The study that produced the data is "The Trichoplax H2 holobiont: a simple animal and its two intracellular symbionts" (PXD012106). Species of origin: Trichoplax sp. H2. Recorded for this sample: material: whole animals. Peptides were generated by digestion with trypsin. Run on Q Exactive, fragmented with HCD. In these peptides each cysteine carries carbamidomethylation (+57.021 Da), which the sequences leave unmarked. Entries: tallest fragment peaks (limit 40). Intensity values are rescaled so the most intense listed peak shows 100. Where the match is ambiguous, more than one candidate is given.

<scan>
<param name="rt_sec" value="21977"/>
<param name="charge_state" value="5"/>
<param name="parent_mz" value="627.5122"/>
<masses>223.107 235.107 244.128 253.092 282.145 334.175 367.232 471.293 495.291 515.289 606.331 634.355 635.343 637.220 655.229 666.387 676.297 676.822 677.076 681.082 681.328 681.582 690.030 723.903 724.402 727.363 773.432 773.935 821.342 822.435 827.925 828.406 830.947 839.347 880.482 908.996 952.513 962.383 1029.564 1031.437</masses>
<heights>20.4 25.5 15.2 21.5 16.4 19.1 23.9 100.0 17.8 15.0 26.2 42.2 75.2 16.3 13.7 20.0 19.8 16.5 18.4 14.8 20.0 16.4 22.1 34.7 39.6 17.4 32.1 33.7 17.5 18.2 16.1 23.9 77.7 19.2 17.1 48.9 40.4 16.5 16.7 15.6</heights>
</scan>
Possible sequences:
  EVAIDHEEGSYSGVDVDKVDLNKYPGLGK (prob. 90%)
Modifications: none
Molecular formula: C137H213N35O49
Bond coverage: 10 of 28
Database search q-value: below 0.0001
Source protein: JmjC domain-containing protein (TRIADDRAFT_63974, B3RX21)
Position in protein: 193-221
Measured neutral mass: 3132.525 Da
Residues the ladder does not order: E1-Y11, K18-D20, L21-K23, P25-K29
Peaks accounted for:
  471.293 y5
  634.355 y6
  495.291 y9^2+
  666.387 y12^2+
  723.903 y13^2+
  773.432 y14^2+
  830.947 y15^2+
  880.482 y16^2+
  908.996 y17^2+
  606.331 y17^3+
  952.513 y18^2+
  635.343 y18^3+
  822.435 y15-NH3^2+
  282.145 b3-H2O
  244.128 internal-DK
  253.092 internal-DH
  724.402 y13^2+ M+1
  773.935 y14^2+ M+1